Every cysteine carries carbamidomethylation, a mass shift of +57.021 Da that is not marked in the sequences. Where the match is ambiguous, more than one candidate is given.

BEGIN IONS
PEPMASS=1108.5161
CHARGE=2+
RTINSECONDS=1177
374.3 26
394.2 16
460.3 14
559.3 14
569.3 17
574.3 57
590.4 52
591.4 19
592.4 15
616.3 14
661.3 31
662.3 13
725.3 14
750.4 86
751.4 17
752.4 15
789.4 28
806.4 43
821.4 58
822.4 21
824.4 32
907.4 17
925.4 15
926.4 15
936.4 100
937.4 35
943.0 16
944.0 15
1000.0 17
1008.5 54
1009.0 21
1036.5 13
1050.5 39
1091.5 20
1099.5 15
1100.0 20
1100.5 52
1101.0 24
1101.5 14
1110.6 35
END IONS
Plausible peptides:
- SIMQNSYTELLDACSEQVK: 99%
Modifications: only the fixed ones
Chemical formula: C92H150N24O35S2
Monoisotopic mass: 2215.0137 Da
Precursor error: +1.8 ppm
Explained intensity: 65%
Bond coverage: 12 of 18
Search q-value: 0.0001
Ions assigned: 936.4 (y8); 750.4 (y6); 821.4 (y7); 574.3 (b5); 1008.5 (y17^2+); 590.4 (y5); 806.4 (b7-H2O); 937.4 (y8 isotope); 824.4 (b7); 661.3 (b6); 374.3 (y3); 822.4 (y7 isotope); 591.4 (y5 isotope); 751.4 (y6 isotope); 907.4 (b8-H2O); 943.0 (y16^2+); 1099.5 (prec-H2O^2+); 925.4 (b8); 460.3 (b4); 1036.5 (b9-H2O); 662.3 (b6 isotope)

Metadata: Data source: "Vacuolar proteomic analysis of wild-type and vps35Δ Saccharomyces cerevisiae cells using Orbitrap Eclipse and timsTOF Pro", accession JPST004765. Sample origin: Saccharomyces cerevisiae. The protein sample was treated with trypsin for digestion. Low-resolution MS/MS; allow 0.5 m/z on fragment masses.